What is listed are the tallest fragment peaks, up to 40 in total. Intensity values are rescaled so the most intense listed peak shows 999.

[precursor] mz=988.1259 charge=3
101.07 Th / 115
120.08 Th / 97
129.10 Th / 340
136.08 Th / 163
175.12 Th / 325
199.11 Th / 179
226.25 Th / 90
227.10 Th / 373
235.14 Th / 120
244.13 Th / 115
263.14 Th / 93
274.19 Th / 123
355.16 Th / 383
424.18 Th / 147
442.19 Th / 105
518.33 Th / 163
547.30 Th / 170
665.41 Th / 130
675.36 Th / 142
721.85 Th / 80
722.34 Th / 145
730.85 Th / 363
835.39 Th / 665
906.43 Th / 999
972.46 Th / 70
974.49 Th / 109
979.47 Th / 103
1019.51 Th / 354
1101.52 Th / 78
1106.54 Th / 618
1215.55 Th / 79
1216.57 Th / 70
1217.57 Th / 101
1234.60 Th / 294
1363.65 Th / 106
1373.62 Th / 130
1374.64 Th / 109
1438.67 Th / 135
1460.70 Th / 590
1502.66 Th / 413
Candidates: {"KYLLFC(+57.02)M(+15.99)ENSAEPEQSLAC(+57.02)QC(+57.02)LVR": "99%"}
Elemental formula: C125H200N34O41S4
Theoretical neutral mass: 2961.3493 Da
Explained intensity: 84%
Protein match: Beta-lactoglobulin (LGB, P02754)
Organism: Bos taurus
Observed mass: 2961.356 Da
Order not fixed by the main ion series: K1-L4, F5-M7, S10-A11, C21-L22
Peak assignments: 175.12 = y(1) +R; 274.19 = y(2) +V; 547.30 = y(4) +C(+57.02)L; 675.36 = y(5) +Q; 835.39 = y(6) +C(+57.02); 906.43 = y(7) +A; 1019.51 = y(8) +L; 1106.54 = y(9) +S; 1234.60 = y(10) +Q; 1363.65 = y(11) +E; 1460.70 = y(12) +P; 730.85 = y(12)(2+); 518.33 = b(4); 972.46 = b(7) +FC(+57.02)M(+15.99); 1101.52 = b(8) +E; 1215.55 = b(9) +N; 1373.62 = b(11) +SA; 1502.66 = b(12) +E; 1217.57 = y(10)-NH3; 721.85 = y(12)-H2O(2+); 722.34 = y(12)-NH3(2+); 1438.67 = b(12)-CH4SO; 199.11 = EP-CO internal; 227.10 = EP internal; 355.16 = PEQ internal; 442.19 = PEQS internal; 101.07 = imm(Q); 120.08 = imm(F); 136.08 = imm(Y)

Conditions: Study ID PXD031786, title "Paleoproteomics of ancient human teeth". Species: Homo sapiens. Sample conditions: material: ancient tooth. Protease for the digest: trypsin. The experiment used Orbitrap Exploris 480 as its mass spectrometer.